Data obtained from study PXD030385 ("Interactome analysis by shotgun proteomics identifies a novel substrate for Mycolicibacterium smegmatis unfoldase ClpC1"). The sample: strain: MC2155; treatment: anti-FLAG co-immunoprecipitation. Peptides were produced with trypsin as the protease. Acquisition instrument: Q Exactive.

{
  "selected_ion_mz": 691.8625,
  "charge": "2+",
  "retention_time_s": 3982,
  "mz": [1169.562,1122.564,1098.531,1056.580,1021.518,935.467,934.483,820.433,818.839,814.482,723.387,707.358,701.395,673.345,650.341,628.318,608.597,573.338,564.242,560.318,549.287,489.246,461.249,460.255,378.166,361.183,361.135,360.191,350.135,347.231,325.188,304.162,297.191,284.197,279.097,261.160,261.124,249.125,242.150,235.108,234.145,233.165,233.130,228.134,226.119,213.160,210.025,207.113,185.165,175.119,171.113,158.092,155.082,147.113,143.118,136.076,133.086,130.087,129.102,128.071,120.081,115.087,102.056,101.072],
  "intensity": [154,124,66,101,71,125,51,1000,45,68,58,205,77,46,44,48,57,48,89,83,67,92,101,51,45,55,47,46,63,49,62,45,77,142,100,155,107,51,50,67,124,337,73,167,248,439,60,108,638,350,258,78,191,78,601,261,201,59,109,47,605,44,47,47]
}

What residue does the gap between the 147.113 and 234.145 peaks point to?
For a gap of 87.032, the match is serine (S), with residue mass 87.032.

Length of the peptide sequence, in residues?
Its length is 13 residues.

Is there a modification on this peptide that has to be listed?
No modification to report.

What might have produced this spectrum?
1) IFTSNLGTSDISK - 99%

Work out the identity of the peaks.
y8 = 820.433, immonium F = 120.081, a2 = 233.165, y7 = 707.358, b2 = 261.160, y11 = 1122.564, y2 = 234.145, y1-H2O = 129.102, y1 = 147.113, y10 = 1021.518, y5 = 549.287, y1-NH3 = 130.087, y9 = 934.483, y3 = 347.231, int. GTSD = 361.135, y6 = 650.341

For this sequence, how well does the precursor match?
The error is +1.1 ppm relative to the theoretical m/z of 691.8617.

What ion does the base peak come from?
The peak at m/z 820.433 belongs to y8, i.e. the last 8 residues (LGTSDISK), charge 1+.

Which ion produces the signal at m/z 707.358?
The peak at m/z 707.358 comes from y7, that is, the last 7 residues (GTSDISK), charge 1+.